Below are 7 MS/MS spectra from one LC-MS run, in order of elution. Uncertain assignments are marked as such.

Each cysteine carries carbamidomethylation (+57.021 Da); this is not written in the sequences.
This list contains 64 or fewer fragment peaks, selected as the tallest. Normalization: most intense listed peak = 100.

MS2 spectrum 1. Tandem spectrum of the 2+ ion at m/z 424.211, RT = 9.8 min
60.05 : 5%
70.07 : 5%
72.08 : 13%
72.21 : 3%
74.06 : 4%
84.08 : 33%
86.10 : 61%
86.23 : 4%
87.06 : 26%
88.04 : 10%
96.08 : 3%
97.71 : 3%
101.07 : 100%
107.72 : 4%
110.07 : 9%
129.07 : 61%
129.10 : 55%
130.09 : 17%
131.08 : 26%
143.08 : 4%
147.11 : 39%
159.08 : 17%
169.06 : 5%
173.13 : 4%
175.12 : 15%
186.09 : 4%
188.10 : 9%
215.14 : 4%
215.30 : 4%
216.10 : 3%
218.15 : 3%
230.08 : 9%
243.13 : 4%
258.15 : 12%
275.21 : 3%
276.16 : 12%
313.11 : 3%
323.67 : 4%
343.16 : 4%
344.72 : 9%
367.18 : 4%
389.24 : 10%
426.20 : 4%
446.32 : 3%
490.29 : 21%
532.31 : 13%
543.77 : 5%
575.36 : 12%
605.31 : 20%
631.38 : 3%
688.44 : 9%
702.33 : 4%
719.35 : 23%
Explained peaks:
147.11,y1 +K
276.16,y2 +E
389.24,y3 +L
490.29,y4 +T
605.31,y5 +D
719.35,y6 +N
129.07,b2 +GA
129.10,y1-H2O
130.09,y1-NH3
258.15,y2-H2O
702.33,y6-NH3
101.07,a2
186.09,int(AN)
215.14,int(TL)
230.08,int(ND)
243.13,int(LE)
74.06,imm T
84.08,imm K-NH3
86.10,imm L/I
87.06,imm N
88.04,imm D
Match: GANDTLEK - 0.95
Elemental formula: C34H58N10O15
Calculated mass: 846.4083 Da
Intensity explained: 71%
Cleavages seen: 6 of 7

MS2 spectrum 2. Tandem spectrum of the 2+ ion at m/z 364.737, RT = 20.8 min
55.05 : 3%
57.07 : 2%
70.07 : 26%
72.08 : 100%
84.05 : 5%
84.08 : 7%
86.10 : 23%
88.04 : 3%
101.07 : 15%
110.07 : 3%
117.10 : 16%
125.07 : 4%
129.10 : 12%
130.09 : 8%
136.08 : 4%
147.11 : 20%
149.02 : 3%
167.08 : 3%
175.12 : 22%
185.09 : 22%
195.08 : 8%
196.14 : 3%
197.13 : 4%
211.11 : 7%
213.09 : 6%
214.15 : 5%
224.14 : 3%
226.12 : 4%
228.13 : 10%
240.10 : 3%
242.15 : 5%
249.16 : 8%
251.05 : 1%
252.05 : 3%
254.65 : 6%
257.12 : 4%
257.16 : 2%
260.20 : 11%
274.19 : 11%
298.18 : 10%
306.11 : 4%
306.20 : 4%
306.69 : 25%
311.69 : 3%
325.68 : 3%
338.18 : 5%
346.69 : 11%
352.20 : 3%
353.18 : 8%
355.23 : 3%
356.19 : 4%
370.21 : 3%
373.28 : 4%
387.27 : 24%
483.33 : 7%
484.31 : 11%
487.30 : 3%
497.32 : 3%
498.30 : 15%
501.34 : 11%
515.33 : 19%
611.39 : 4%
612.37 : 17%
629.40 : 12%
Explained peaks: no ion series assigned
Match: no reliable match

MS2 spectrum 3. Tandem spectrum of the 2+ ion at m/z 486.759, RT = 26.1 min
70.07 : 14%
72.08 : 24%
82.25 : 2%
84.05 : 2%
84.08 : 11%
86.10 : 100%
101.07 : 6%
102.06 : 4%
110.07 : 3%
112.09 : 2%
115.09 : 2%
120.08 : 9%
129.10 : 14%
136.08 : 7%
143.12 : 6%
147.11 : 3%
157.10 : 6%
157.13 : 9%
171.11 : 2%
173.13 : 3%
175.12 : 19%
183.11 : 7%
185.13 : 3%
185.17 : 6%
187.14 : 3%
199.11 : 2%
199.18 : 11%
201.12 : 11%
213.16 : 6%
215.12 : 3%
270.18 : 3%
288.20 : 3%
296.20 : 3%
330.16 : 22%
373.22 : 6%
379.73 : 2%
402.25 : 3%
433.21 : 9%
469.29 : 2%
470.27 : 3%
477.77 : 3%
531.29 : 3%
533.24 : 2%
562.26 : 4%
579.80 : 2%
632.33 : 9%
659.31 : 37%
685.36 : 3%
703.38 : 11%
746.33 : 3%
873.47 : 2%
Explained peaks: no ion series assigned
Match: no reliable match
Seems to contain ions of: VGLATEVQR, 2+, precursor 486.78. Ions: b2 157.10, y1 175.12, b3 270.18, y3 402.25, y4 531.29, y5 632.33, y6 703.38, y8 873.47

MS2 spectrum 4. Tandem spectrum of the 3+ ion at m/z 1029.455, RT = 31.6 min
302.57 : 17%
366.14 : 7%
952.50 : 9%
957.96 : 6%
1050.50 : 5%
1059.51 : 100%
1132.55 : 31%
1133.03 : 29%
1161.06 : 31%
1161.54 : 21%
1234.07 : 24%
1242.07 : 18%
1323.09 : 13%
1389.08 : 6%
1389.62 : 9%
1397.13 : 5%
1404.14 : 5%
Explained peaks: no ion series assigned
Match: unknown

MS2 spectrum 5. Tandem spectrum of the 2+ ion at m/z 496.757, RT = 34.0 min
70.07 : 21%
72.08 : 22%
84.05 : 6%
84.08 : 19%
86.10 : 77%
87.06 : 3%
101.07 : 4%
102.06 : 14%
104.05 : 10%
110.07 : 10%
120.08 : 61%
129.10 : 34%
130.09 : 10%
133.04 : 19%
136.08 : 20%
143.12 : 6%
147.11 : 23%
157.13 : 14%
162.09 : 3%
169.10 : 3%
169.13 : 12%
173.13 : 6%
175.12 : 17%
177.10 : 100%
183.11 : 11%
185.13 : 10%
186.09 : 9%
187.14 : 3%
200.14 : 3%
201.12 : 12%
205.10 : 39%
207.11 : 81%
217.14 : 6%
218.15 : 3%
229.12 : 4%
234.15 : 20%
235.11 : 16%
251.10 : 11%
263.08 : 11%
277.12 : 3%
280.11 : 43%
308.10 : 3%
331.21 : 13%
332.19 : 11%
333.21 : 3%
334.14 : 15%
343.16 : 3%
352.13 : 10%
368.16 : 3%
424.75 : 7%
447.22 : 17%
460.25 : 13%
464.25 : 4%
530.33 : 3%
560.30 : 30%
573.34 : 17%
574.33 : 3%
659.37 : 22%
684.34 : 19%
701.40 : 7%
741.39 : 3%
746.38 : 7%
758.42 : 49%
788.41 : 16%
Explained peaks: no ion series assigned
Match: not identified

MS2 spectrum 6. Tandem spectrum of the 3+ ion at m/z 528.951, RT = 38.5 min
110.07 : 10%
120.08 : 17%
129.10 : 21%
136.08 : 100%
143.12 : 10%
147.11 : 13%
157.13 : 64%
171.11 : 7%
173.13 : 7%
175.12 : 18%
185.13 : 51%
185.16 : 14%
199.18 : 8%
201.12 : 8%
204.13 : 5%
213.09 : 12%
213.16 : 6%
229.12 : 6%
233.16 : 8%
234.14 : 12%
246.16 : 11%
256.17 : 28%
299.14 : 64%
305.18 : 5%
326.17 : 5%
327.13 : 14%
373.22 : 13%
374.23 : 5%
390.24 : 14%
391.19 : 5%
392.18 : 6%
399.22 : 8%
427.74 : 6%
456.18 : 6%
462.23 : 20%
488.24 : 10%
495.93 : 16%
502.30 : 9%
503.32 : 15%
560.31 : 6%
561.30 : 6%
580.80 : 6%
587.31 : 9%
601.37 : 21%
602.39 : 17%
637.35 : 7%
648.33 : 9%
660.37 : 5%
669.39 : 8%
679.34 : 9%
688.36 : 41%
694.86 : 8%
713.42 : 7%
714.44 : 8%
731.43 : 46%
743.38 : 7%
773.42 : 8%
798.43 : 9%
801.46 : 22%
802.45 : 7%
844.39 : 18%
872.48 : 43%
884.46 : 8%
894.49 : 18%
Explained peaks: no ion series assigned
Match: no reliable match
Seems to contain ions of: AIALTVDTPR, 2+, precursor 528.81. Ions: y1 175.12, b2 185.13, b3 256.17, y4 488.24, y5 587.31, y6 688.36, y8 872.48

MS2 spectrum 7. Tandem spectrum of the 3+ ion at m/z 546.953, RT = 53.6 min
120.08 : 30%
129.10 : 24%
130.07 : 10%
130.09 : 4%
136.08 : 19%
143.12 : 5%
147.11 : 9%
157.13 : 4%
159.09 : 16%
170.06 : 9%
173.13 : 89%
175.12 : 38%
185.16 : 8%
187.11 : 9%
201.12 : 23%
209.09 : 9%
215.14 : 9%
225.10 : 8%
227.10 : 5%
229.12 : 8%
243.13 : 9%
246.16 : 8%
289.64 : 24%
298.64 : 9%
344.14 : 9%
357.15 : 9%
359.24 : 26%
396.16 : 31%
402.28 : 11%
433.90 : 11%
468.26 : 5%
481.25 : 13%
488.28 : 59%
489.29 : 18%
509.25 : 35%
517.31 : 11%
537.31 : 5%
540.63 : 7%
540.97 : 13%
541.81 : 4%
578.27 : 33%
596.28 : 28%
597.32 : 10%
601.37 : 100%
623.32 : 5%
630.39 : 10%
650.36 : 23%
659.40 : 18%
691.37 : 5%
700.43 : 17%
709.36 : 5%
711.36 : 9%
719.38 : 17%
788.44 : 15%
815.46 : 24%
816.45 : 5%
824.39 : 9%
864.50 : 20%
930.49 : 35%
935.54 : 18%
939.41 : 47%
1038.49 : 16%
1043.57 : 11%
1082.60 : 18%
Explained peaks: no ion series assigned
Match: unknown
Seems to contain ions of: SLNNQFASFIDKVR, 3+, precursor 546.96. Ions: y1 175.12, b2 201.12, y3 402.28, y4 517.31, y5 630.39, y7 864.50, y9 1082.60

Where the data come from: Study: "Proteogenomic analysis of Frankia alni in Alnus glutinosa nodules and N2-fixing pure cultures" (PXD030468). The biological material was derived from Frankia alni. Experimental condition: strain: ACN14a. Protein cleavage by trypsin. Instrument | Q Exactive HF.